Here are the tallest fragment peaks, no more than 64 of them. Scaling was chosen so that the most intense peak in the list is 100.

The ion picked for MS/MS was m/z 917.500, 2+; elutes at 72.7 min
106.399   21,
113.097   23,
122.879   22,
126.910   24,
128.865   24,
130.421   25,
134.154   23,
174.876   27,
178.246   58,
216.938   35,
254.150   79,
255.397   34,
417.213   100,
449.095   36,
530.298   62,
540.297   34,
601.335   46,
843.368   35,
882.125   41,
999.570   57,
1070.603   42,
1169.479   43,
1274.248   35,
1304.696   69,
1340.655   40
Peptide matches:
#1 (+26)-INYLAYAPEIAAVMLR - low
Measured neutral mass: 1832.985 Da
Assigned peaks: 254.150 b2; 417.213 b3; 530.298 b4; 601.335 b5; 999.570 y9; 1070.603 y10; 1304.696 y12

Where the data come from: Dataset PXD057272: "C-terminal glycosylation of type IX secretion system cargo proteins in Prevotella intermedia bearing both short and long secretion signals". Sample source (organism): Prevotella intermedia ATCC 25611 = DSM 20706. Recorded for this sample: strain: ATCC 25611; medium: brain-heart infusion and tryptic soy broth with hemin, vitamin K and cysteine; time: 24 h growth. Proteolytic enzyme: trypsin. Mass spectrometer: Orbitrap Fusion Lumos.